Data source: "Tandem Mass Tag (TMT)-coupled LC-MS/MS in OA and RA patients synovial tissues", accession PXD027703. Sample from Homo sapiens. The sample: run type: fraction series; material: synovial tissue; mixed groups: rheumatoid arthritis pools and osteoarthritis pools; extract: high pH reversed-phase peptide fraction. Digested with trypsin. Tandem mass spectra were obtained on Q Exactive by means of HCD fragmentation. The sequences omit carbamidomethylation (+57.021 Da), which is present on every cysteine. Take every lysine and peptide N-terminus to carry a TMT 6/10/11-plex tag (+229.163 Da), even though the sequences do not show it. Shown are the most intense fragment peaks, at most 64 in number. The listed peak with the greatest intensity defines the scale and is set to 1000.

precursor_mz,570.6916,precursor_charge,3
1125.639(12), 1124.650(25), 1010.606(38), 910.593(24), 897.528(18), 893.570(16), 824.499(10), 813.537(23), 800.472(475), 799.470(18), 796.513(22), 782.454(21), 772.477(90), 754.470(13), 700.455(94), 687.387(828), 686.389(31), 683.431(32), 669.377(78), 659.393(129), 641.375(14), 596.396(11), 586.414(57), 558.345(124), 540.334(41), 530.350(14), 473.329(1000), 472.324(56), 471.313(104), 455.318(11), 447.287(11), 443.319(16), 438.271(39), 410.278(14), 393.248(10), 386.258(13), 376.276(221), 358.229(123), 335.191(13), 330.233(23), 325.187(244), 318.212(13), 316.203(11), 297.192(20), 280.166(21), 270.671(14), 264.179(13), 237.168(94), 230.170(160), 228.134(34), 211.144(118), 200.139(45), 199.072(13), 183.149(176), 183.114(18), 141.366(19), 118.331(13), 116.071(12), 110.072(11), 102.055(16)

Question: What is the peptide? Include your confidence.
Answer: QLSEIPLNLPK (prob. 0.99)

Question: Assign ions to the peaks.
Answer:
ion	m/z
y2	473.329
b4	687.387
b5	800.472
internal PLN	325.187
y1	376.276
internal IP-CO	183.149
whole tag	230.170
a4	659.393
b3	558.345
b1	358.229
internal IP	211.144
b2	471.313
y2++	237.168
y4	700.455
a5	772.477
b4-H2O	669.377
y3	586.414
internal LN-CO	200.139
b3-H2O	540.334
internal IPLN	438.271
b7	1010.606
internal LN	228.134
y4-NH3	683.431
b8	1124.650
y6	910.593
a1	330.233
y5	813.537
y5-NH3	796.513
b5-H2O	782.454
b6	897.528
immonium E	102.055
y6-NH3	893.570
a2	443.319
a3	530.350
y6-NH3++	447.287
y2-H2O	455.318

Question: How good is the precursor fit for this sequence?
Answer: theoretical_mz=570.6904; error=+2.1 ppm.

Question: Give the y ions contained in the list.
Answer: y1, y2, y3, y4, y5 and y6.

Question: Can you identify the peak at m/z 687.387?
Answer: Peak at m/z 687.387, assigned b4: the first 4 residues (QLSE), charge 1+.